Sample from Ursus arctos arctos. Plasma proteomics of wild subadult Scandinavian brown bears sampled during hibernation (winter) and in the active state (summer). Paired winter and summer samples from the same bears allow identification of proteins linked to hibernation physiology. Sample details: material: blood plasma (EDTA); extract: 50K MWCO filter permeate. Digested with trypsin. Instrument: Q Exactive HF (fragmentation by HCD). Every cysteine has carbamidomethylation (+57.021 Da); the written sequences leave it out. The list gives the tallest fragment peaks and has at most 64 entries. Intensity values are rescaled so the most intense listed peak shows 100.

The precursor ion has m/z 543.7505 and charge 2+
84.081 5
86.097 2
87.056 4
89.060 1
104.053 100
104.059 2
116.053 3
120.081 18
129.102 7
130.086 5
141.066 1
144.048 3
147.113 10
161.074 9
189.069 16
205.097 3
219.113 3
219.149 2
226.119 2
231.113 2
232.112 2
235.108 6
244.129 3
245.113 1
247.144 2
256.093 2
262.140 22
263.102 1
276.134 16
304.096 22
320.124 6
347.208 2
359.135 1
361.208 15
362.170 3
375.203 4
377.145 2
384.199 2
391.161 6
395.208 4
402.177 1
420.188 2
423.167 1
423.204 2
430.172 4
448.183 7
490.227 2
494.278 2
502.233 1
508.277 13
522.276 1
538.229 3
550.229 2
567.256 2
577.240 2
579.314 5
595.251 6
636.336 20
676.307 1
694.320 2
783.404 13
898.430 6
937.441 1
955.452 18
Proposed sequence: MGDFGAFVDK
Posterior probability: 0.99
Modifications: none | Theoretical neutral mass: 1085.4852 Da | Mass error: +1.2 ppm | Share of listed intensity explained: 83% | Cleavages seen: 9 of 9 | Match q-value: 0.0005 | Cleavage: one end was not made by the enzyme
Peak labels:
ion	m/z
immonium M	104.053
b3	304.096
y2	262.140
y6	636.336
immonium F	120.081
y9	955.452
internal FGA	276.134
b2	189.069
y3	361.208
y4	508.277
y7	783.404
y1	147.113
a2	161.074
y1-H2O	129.102
internal DF-CO	235.108
y8	898.430
internal DFGA	391.161
internal GDF	320.124
y5	579.314
immonium K-NH3	84.081
y1-NH3	130.086
internal GAFV	375.203
internal FVD	362.170
y2-H2O	244.129
internal FG	205.097
internal AF	219.113
internal FV-CO	219.149
internal FGAF	423.204
internal FV	247.144
internal GDFG	377.145
internal DF	263.102
y9-H2O	937.441
y2-NH3	245.113